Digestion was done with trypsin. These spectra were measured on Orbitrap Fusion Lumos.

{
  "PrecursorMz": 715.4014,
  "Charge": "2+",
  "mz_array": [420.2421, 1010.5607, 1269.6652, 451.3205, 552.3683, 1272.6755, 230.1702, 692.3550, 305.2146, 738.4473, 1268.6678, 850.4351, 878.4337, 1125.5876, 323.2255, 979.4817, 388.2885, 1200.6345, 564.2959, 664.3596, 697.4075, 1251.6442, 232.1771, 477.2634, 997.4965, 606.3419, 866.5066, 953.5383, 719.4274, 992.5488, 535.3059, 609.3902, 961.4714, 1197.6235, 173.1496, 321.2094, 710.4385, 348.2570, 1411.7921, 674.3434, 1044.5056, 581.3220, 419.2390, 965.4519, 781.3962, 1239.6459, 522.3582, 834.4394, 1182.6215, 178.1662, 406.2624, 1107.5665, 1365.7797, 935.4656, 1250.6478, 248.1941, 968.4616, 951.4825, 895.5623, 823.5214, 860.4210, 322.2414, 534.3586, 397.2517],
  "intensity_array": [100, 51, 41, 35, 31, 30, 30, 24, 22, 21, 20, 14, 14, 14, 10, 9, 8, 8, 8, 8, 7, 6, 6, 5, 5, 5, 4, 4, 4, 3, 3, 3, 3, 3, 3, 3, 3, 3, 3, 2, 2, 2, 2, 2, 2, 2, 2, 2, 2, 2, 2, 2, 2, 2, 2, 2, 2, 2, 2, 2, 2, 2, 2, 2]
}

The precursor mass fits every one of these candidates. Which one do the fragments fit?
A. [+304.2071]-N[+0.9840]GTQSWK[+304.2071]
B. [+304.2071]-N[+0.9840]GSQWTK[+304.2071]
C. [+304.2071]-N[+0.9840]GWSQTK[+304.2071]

Pick B, [+304.2071]-N[+0.9840]GSQWTK[+304.2071]. b and y ions matched to peaks: 6 for A, 12 for B and 8 for C.

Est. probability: 99%
What each peak is: 451.3205 [y1], 552.3683 [y2], 738.4473 [y3], 866.5066 [y4], 953.5383 [y5], 1010.5607 [y6], 420.2421 [b1], 477.2634 [b2], 564.2959 [b3], 692.3550 [b4], 878.4337 [b5], 979.4817 [b6], 534.3586 [y2-H2O], 992.5488 [y6-H2O], 674.3434 [b4-H2O], 860.4210 [b5-H2O], 961.4714 [b6-H2O], 664.3596 [a4], 850.4351 [a5], 951.4825 [a6], 305.2146 [tag ion]